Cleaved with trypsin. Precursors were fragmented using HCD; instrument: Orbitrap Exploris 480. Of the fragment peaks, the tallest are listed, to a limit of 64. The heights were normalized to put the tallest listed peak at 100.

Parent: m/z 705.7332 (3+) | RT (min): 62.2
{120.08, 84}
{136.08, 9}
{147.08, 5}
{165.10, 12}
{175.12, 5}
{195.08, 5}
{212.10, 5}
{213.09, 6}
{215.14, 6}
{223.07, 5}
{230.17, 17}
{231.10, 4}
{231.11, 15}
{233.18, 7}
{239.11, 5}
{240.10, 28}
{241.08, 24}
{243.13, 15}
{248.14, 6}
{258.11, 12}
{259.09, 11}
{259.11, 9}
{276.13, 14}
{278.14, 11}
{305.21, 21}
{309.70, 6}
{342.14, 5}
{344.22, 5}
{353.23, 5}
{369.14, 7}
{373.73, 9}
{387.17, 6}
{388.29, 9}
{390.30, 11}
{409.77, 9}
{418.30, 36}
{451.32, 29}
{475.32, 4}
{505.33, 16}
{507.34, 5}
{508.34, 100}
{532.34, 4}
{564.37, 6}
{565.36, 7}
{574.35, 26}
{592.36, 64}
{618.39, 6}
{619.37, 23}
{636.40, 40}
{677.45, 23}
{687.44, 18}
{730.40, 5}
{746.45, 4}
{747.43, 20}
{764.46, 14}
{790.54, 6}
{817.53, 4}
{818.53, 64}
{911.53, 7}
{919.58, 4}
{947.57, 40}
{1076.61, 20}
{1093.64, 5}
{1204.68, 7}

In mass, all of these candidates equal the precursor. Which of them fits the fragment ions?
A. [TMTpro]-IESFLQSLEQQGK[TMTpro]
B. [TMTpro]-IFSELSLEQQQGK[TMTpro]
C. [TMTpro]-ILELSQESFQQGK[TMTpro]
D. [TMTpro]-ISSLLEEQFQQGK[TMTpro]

D, namely [TMTpro]-ISSLLEEQFQQGK[TMTpro].

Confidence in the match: confident
Matched peaks: 120.08: imm. F | 215.14: int(LE-28) | 231.10: int(EE-28) | 240.10: int(EQ-18) | 241.08: int(EE-18) | 243.13: int(LE) | 248.14: int(QF-28) | 258.11: int(EQ) | 259.09: int(EE) | 276.13: int(QF) | 305.21: intact tag | 390.30: a1 | 418.30: b1 | 451.32: y1 | 505.33: b2 | 508.34: y2 | 564.37: a3 | 574.35: b3-18 | 592.36: b3 | 618.39: y3-18 | 619.37: y3-17 | 636.40: y3 | 687.44: b4-18 | 746.45: y4-18 | 747.43: y4-17 | 764.46: y4 | 790.54: a5 | 818.53: b5 | 911.53: y5 | 919.58: a6 | 947.57: b6 | 1076.61: b7 | 1204.68: b8